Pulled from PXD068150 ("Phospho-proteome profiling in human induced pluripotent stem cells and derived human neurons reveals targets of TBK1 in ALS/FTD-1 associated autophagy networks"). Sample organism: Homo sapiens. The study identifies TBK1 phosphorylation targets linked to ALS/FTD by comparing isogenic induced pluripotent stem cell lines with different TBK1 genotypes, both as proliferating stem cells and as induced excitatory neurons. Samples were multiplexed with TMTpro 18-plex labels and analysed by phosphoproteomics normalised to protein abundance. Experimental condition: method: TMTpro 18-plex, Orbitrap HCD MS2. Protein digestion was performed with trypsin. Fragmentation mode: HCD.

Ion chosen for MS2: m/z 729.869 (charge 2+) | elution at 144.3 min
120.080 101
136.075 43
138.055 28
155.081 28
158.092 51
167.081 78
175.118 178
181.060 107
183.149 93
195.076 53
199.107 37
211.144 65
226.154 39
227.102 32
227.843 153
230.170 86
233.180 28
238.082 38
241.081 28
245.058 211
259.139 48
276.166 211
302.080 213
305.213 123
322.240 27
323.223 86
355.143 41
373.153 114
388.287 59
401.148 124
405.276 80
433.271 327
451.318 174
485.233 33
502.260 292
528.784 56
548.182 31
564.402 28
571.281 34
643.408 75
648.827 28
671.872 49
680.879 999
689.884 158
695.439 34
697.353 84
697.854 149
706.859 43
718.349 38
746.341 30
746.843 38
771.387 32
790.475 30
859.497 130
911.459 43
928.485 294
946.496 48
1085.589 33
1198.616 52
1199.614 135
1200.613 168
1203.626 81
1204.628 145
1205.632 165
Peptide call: [TMTpro]-QPLFS[Phospho]PETR
Chance of being right: 99%
Mods: a TMTpro tag on the N-terminus and phosphorylation on S5
Formula: C56[13C]7H101N14[15N]2O21P
Theoretical neutral mass: 1457.7240 Da
Intensity explained: 50%
Bonds covered: 6 of 8
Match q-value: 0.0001
Neutral mass: 1457.723 Da
Residues whose order the peaks leave open: P2-L3, P6-E7
Identified fragments:
imm(F) 120.08
y1-NH3 158.09
y1 175.12
internal-PL-CO 183.15
internal-PE-CO 199.11
internal-PL 211.14
internal-PE 227.10
y2-NH3 259.14
y2 276.17
cleaved tag 305.21
a1 405.28
b1 433.27
y4-NH3 485.23
y4 502.26
y5-H3PO4 571.28
b3 643.41
p-H3PO4(2+) 680.88
y6-H3PO4 718.35
b4 790.48
b5-H3PO4 859.50
y8-H3PO4 928.49
b7-H3PO4 1085.59